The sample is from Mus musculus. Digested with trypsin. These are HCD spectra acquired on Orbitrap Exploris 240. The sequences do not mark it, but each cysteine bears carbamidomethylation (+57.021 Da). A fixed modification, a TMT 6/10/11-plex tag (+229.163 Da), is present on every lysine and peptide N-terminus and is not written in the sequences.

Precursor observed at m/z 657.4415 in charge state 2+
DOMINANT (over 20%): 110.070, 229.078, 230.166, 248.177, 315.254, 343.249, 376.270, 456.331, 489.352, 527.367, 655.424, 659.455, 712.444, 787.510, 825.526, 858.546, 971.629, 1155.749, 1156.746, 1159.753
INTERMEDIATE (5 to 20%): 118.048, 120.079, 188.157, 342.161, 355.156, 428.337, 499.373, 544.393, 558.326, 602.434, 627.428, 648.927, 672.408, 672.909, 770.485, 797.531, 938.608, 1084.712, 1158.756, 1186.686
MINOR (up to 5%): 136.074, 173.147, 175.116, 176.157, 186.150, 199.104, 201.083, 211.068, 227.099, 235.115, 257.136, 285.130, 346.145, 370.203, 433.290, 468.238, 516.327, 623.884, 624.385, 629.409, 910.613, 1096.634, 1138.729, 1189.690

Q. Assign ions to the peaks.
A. y1 (376.270), y2 (489.352), y3 (602.434), y4 (659.455), y5 (787.510), y6 (858.546), y7 (971.629), b1 (343.249), b2 (456.331), b3 (527.367), b4 (655.424), b5 (712.444), b6 (825.526), b7 (938.608), y5-NH3 (770.485), a1 (315.254), a2 (428.337), a3 (499.373), a4 (627.428), a6 (797.531), a7 (910.613), parent-NH3++ (648.927), internal LAQG (370.203), intact tag (230.166)

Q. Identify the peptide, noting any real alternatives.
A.
  LLAQGLIK | 95%
  IIAQGLLK | 5%
Leucine and isoleucine cannot be told apart here.

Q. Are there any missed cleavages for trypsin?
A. None present.

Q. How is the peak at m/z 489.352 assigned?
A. The ion at m/z 489.352 is y2, corresponding to the last 2 residues (IK), charge 1+.

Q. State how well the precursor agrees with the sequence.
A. Taking 657.4497 as the calculated m/z, the error equals -12.4 ppm.

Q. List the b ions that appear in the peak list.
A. b1, b2, b3, b4, b5, b6 and b7.